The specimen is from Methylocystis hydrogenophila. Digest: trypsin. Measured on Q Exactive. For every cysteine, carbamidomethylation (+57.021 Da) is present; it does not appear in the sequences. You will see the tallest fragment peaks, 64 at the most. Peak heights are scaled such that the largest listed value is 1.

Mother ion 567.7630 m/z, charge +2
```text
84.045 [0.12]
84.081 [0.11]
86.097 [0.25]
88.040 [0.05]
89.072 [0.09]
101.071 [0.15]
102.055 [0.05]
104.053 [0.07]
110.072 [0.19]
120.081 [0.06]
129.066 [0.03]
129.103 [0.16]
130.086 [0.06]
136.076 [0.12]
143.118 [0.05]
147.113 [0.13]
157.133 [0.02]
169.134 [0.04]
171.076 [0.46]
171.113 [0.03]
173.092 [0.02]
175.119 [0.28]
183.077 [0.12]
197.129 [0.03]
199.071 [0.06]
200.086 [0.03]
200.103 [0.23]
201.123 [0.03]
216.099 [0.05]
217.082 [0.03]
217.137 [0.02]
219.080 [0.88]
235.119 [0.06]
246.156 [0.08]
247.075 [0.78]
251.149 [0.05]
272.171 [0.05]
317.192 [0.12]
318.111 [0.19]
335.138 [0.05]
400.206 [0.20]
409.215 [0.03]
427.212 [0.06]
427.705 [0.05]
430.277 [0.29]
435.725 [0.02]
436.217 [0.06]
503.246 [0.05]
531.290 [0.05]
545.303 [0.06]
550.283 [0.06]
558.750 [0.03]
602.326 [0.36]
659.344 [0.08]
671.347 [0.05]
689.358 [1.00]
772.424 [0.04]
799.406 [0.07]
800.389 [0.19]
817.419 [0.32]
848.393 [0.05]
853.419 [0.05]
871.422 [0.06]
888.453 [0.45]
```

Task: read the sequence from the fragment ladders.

Precursor (2+) at m/z 567.7630: neutral mass 1133.511 Da.

y series, C-terminal end first, starting from the mass of water plus a proton (19.018):
y1 175.119: +156.101 = R
y2 246.156: +71.037 = A
y3 317.192: +71.036 = A
y4 430.277: +113.085 = L/I
y5 545.303: +115.026 = D
y6 602.326: +57.023 = G
y7 689.358: +87.032 = S
y8 817.419: +128.061 = Q
y9 888.453: +71.034 = A
Beyond the last y ion, up to the whole peptide (MH+): 246.07 = a gap (could be D + M, in either order)

Reading from the N-terminal end, the b series starts at a proton (1.007):
b2 247.075: +246.068 = a gap (could be D + M, in either order)
b3 318.111: +71.036 = A

These steps get as far as <246.068>AQSGDLAAR, leaving the gaps open. Mass does not tell L from I, so L stands for either.

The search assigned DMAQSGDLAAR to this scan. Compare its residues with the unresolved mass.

246.068 Da is DM, whose residues add up to 246.067.
Whole peptide: calculated 1133.514 Da, measured 1133.511.

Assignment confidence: secure
Peak labels: 84.045 imm Q-NH3; 86.097 imm L/I; 88.040 a1+; 101.071 imm Q; 104.053 imm M; 175.119 y1+; 200.103 internal-AQ; 216.099 internal-QS; 219.080 a2+; 246.156 y2+; 247.075 b2+; 317.192 y3+; 318.111 b3+; 400.206 y8-H2O++; 409.215 y8++; 430.277 y4+; 435.725 y9-H2O++; 436.217 y9-NH3++; 545.303 y5+; 602.326 y6+; 671.347 y7-H2O+; 689.358 y7+; 799.406 y8-H2O+; 800.389 y8-NH3+; 817.419 y8+; 871.422 y9-NH3+; 888.453 y9+